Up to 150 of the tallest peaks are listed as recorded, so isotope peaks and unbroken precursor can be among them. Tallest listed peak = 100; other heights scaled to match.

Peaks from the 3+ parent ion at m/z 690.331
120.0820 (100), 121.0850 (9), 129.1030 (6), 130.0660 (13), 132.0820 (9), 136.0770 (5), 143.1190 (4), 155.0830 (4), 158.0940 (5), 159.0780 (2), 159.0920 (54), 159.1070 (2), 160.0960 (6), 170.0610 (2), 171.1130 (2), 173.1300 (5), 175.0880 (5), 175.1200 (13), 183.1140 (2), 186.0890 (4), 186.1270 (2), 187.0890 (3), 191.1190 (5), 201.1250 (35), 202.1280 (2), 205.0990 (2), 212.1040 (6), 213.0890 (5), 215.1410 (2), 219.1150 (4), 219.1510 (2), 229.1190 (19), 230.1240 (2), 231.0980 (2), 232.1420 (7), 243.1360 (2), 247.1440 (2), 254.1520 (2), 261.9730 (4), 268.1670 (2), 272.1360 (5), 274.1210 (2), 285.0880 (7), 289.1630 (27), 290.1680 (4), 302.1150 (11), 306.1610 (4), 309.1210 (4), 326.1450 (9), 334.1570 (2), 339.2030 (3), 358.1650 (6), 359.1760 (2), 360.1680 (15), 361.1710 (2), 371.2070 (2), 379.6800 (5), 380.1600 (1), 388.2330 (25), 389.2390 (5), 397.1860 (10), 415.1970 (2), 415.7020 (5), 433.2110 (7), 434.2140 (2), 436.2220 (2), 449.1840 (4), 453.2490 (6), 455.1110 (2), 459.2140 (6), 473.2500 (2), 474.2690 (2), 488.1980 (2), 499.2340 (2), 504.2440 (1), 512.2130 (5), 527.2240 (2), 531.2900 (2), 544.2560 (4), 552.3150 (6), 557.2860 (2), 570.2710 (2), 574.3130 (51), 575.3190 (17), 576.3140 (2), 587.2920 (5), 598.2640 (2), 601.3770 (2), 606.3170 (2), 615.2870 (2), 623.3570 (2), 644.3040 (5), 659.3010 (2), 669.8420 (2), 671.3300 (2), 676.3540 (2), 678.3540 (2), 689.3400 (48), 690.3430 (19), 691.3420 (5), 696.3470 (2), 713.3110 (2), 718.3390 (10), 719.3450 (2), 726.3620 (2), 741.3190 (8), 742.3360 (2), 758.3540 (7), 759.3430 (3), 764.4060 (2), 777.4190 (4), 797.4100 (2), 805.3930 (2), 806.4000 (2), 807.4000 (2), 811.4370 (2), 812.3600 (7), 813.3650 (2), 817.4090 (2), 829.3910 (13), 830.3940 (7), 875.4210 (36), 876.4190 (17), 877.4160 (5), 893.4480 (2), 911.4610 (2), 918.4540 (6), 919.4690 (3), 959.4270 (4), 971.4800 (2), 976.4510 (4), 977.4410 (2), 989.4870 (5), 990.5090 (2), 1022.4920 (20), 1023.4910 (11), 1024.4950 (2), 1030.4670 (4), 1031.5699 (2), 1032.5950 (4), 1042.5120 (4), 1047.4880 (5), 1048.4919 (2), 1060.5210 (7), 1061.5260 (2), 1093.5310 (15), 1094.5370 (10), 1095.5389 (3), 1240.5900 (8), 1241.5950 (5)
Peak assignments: y1 +R = 175.1200, y2 +G = 232.1420, y3 +G = 289.1630, y4 +V = 388.2330, y5 +W = 574.3130, y7 +WD = 875.4210, y8 +F = 1022.4920, y9 +A = 1093.5310, y10 +F = 1240.5900, b2 +FG = 205.0990, b4 +ID = 433.2110, b6 +PN = 644.3040, b7 +N = 758.3540, b8 +A = 829.3910, b9 +F = 976.4510, b10 +A = 1047.4880, y1-NH3 = 158.0940, y3-NH3 = 272.1360, y4-NH3 = 371.2070, y5-NH3 = 557.2860, y6-H2O = 671.3300, b2-H2O = 187.0890, b4-H2O = 415.1970, b7-NH3 = 741.3190, b8-NH3 = 812.3600, b9-NH3 = 959.4270, b10-NH3 = 1030.4670, internal GI-CO = 143.1190, internal GI = 171.1130, internal NA = 186.0890, internal AF-CO = 191.1190, internal ID-CO = 201.1250, internal PN = 212.1040, internal DP = 213.0890, internal AF = 219.1150, internal ID = 229.1190, internal WD-CO = 274.1210, internal WD = 302.1150, internal FW-CO = 306.1610, internal PNN = 326.1450, internal FW = 334.1570, internal PNNA = 397.1860, internal FWD = 449.1840, internal WDW = 488.1980, internal PNNAF = 544.2560, imm(F) = 120.0820, imm(W) = 159.0920, imm(F) M+1 = 121.0850, imm(W) M+1 = 160.0960, internal ID-CO M+1 = 202.1280, internal ID M+1 = 230.1240, y3 M+1 = 290.1680, y4 M+1 = 389.2390, b4 M+1 = 434.2140, y5 M+1 = 575.3190, b8-NH3 M+1 = 813.3650, b8 M+1 = 830.3940, y7 M+1 = 876.4190, y7 M+2 = 877.4160, y8 M+1 = 1023.4910, y8 M+2 = 1024.4950, b10 M+1 = 1048.4919, y9 M+1 = 1094.5370, y9 M+2 = 1095.5389, y10 M+1 = 1241.5950
Peptide call: FGIDPNNAFAFWDWVGGR
Estimated confidence: 99%
Alternatives: n/a
Formula: C99H129N25O25 | Calculated monoisotopic mass: 2067.9591 Da | Matched intensity: 67% | Cleavages seen: 13 of 17 | Observed mass: 2067.971 Da | Residues the ladder does not order: F1-G2, I3-D4, P5-N6, W12-D13

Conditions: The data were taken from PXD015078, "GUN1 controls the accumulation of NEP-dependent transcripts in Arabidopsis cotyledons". The sample was taken from Arabidopsis thaliana. Sample conditions: strain: Col-0; genotype: wild type; material: seedlings (cotyledons); treatment: lincomycin; time: 6 days after sowing; extract: soluble protein fraction. Cleavage enzyme: trypsin. Which instrument? Q Exactive.